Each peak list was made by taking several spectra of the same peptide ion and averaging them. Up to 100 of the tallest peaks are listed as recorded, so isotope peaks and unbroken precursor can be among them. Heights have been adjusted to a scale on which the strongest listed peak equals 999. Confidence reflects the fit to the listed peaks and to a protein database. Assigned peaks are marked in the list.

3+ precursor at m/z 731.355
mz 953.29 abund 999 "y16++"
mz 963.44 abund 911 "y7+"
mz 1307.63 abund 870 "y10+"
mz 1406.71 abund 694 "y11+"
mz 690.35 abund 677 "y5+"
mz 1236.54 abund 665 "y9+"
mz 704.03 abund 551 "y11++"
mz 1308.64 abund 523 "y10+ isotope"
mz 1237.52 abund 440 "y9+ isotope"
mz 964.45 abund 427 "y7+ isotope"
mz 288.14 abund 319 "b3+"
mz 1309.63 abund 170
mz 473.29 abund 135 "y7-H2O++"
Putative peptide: SLSPSNSIVASWSWYSHQR (90%)
Modified residues: none; Formula: C98H142N28O30; Theoretical neutral mass: 2191.0447 Da; Bonds covered: 6 of 18; Protein: Phosphoethanolamine transferase EptA (eptA, P30845)

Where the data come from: The sample is from Escherichia coli. Fragmentation method: HCD. Fragment masses are of low resolution, good to about 0.5 m/z.